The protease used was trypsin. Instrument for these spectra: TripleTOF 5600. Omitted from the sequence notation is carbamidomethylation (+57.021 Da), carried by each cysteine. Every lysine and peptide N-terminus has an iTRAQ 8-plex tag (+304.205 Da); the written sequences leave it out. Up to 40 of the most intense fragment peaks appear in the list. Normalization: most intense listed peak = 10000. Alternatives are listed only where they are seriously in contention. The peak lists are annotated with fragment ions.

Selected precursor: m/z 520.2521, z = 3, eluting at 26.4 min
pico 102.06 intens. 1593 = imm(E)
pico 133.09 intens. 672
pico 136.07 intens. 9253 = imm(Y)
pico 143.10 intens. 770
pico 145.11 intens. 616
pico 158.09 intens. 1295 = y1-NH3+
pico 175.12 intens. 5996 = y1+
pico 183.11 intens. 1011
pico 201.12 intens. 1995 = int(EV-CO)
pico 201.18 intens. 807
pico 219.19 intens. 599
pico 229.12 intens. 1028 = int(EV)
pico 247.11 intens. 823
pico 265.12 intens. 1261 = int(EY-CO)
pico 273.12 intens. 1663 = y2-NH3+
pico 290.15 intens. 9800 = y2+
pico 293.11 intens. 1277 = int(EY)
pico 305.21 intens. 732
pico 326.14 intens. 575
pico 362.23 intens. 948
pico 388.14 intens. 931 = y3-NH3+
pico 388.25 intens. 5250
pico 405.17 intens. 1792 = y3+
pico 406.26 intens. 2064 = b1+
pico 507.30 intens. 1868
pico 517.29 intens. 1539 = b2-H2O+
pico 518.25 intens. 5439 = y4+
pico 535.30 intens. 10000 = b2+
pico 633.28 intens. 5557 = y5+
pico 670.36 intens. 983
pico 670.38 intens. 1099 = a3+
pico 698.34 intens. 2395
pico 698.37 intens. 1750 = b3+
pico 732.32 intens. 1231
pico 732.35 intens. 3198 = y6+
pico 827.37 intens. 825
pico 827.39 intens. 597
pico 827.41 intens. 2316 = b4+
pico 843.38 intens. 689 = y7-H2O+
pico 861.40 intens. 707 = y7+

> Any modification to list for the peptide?
No, nothing to report.

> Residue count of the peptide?
A total of 10 residues.

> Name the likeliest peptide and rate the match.
TEYEVDLDDR
Match probability: 0.99

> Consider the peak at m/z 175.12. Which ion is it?
m/z 175.12 = y1+; the last residue (R), charge 1+.

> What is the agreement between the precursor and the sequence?
The calculated value is m/z 520.2561, and the resulting error is -7.7 ppm.

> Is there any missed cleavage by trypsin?
No missed cleavages.